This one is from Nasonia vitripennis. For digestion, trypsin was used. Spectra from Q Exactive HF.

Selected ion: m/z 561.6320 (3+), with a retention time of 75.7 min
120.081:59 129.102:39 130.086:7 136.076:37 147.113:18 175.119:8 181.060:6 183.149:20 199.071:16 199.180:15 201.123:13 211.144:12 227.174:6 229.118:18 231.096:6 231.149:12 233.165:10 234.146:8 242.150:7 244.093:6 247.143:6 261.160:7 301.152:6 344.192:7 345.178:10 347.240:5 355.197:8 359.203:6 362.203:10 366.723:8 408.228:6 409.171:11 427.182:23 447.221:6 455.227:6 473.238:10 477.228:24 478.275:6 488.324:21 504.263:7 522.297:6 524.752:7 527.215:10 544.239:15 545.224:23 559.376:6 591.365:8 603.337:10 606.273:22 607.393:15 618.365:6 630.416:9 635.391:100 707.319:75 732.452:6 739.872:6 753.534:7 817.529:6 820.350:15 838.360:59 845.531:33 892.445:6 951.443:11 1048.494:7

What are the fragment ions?
immonium F 120.081
y(1)-H2O 129.102
y(1)-NH3 130.086
y(1) 147.113
b(2)-NH3 211.144
internal-TE 231.096
internal-FL-CO 233.165
y(2) 234.146
internal-DQ 244.093
internal-VF 247.143
internal-FL 261.160
y(3)-H2O 344.192
y(3)-NH3 345.178
a(3) 347.240
y(3) 362.203
b(6)(2+) 366.723
internal-FLF 408.228
y(4) 477.228
b(4) 488.324
y(9)(2+) 524.752
y(5) 606.273
a(5) 607.393
b(5)-NH3 618.365
b(5) 635.391
y(6) 707.319
a(7) 817.529
y(7)-H2O 820.350
y(7) 838.360
b(7) 845.531
y(8) 951.443
y(9) 1048.494

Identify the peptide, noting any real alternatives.
KVFLFPLMTEDQSK
Est. probability: 0.99

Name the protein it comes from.
Uncharacterized protein (A0A7M7Q3P4), residues 837 to 850.